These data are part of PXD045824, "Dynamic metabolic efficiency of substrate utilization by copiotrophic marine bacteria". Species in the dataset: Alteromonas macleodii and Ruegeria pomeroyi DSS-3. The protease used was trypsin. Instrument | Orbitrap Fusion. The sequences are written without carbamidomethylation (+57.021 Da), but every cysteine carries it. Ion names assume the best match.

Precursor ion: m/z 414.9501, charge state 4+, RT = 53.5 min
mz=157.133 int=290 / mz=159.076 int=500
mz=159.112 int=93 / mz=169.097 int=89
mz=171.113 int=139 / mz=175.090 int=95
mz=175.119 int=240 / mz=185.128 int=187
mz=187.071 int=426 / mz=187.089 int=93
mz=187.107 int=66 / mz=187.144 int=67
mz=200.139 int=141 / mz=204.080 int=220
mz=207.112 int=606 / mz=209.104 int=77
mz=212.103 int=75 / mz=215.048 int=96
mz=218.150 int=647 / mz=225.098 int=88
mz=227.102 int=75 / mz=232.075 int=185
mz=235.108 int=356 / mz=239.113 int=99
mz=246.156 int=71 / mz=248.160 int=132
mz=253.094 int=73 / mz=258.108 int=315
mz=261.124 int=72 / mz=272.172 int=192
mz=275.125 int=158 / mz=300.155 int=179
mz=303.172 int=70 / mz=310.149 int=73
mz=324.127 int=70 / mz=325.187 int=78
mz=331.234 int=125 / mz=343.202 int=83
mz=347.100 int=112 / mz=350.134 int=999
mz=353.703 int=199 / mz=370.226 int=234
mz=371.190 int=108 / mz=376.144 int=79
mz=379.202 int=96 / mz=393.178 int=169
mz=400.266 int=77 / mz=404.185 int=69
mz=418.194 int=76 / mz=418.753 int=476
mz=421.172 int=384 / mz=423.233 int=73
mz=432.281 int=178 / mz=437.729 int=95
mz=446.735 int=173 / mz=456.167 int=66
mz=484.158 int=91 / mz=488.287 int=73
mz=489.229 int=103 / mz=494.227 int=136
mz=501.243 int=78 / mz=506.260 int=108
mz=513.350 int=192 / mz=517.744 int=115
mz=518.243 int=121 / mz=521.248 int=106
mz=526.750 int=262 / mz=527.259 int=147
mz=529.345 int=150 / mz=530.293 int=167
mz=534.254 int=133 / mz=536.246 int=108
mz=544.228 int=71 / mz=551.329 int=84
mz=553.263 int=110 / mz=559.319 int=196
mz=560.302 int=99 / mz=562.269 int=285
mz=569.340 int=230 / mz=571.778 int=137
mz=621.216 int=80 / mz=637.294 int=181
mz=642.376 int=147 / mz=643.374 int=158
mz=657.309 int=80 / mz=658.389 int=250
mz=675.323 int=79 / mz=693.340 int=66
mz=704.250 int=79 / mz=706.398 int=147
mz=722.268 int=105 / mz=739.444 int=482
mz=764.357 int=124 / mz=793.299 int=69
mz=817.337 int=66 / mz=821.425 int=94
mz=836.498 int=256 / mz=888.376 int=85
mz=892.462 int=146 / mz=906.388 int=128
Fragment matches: 218.150 (y2 +AK) | 331.234 (y3 +I) | 432.281 (y4 +T) | 569.340 (y5 +H) | 706.398 (y6 +H) | 353.703 (y6(2+)) | 821.425 (y7 +D) | 892.462 (y8 +A) | 446.735 (y8(2+)) | 526.750 (y9(2+) +C) | 562.269 (y10(2+) +A) | 235.108 (b2 +YA) | 350.134 (b3 +D) | 421.172 (b4 +A) | 534.254 (b5 +L) | 200.139 (y2-H2O) | 551.329 (y5-H2O) | 437.729 (y8-H2O(2+)) | 517.744 (y9-H2O(2+)) | 553.263 (y10-H2O(2+)) | 207.112 (a2) | 393.178 (a4) | 506.260 (a5) | 258.108 (internal ADA) | 300.155 (internal DAL) | 324.127 (internal ADH) | 347.100 (internal CAD) | 371.190 (internal ADAL) | 423.233 (internal HTIA) | 484.158 (internal CADH) | 518.243 (y9-H2O(2+) 13C)
Shortlist:
#1 YADALACADHHTIAK (confidence 99%)
PTMs: only the fixed ones
Calculated monoisotopic mass: 1655.7726 Da
Intensity explained: 42%
Backbone bonds with an ion: 12 of 14
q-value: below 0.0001
Protein match: Gamma-glutamylisopropylamide synthetase, putative (SPO2607, Q5LQ88)
Location: 215-229
Species: Ruegeria pomeroyi
Measured neutral mass: 1655.771 Da
Likely co-fragmented peptide: VSAMMTAHSDKAPPELKPR (5+, m/z 414.02): 175.119 (y1) | 187.107 (b2) | 272.172 (y2) | 400.266 (y3) | 513.350 (y4) | 739.444 (y6) | 836.498 (y7)